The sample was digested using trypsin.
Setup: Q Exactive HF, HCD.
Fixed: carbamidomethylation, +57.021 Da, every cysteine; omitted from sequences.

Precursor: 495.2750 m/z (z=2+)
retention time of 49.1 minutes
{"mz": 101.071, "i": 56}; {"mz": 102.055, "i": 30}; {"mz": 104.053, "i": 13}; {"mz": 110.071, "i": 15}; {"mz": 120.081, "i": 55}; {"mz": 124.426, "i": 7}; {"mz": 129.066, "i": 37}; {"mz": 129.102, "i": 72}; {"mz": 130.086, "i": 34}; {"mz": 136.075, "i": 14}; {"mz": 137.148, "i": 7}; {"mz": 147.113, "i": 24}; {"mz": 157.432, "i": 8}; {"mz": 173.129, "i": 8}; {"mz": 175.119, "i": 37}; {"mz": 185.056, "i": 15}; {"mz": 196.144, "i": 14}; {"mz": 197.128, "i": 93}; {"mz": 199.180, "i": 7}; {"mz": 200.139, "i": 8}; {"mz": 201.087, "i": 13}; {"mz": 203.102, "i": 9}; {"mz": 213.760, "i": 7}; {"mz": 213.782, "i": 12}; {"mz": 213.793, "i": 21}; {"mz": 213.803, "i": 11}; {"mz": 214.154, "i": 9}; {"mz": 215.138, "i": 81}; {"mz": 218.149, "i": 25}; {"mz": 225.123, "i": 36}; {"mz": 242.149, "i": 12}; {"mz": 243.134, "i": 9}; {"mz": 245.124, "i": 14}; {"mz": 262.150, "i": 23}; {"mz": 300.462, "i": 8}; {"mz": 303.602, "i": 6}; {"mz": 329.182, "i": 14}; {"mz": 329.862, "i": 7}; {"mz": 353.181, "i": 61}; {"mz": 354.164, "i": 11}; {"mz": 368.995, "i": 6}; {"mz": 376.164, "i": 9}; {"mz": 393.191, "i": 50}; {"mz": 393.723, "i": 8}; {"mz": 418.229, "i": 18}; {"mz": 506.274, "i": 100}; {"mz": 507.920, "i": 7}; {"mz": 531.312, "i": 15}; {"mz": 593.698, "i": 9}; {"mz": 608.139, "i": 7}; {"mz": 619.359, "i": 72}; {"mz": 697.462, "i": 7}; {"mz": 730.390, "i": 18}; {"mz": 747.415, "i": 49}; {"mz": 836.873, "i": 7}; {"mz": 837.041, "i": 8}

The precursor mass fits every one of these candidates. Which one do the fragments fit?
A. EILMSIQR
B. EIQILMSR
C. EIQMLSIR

Candidate B: EIQILMSR. Counting the matched b and y ions gives 3 for A, 7 for B and 4 for C.

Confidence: almost certain
Ions assigned:
  175.12 y1
  262.15 y2
  393.19 y3
  506.27 y4
  619.36 y5
  747.42 y6
  243.13 b2
  245.12 y2-NH3
  376.16 y3-NH3
  730.39 y6-NH3
  225.12 b2-H2O
  353.18 b3-H2O
  354.16 b3-NH3
  102.06 a1
  215.14 a2
  214.15 int IQ-CO
  242.15 int IQ
  101.07 Q immonium
  104.05 M immonium